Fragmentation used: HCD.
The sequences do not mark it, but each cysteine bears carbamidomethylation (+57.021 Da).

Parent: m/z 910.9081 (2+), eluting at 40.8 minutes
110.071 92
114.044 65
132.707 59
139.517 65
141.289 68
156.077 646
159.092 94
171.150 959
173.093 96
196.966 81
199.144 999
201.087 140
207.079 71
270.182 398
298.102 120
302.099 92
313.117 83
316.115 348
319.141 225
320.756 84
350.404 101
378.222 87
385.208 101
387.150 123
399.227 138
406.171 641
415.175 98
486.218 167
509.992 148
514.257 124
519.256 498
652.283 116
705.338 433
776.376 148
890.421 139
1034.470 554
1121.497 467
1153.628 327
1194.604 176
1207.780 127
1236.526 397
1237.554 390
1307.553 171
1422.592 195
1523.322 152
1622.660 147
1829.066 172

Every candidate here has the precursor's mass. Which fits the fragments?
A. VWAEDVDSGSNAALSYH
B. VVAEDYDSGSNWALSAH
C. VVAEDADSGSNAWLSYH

Pick C, VVAEDADSGSNAWLSYH. Matching b and y ions: 5 for A, 8 for B and 17 for C.

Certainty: 0.99
Annotation: immonium H at 110.071, y1 at 156.077, immonium W at 159.092, a2 at 171.150, int AE-CO at 173.093, b2 at 199.144, int AE at 201.087, b3 at 270.182, int AED-H2O at 298.102, int DAD at 302.099, int AED at 316.115, y2 at 319.141, int AEDA at 387.150, b4 at 399.227, y3 at 406.171, b5 at 514.257, y4 at 519.256, y5 at 705.338, y6 at 776.376, y7 at 890.421, y9 at 1034.470, y10 at 1121.497, y11 at 1236.526, y12 at 1307.553, y13 at 1422.592, y15 at 1622.660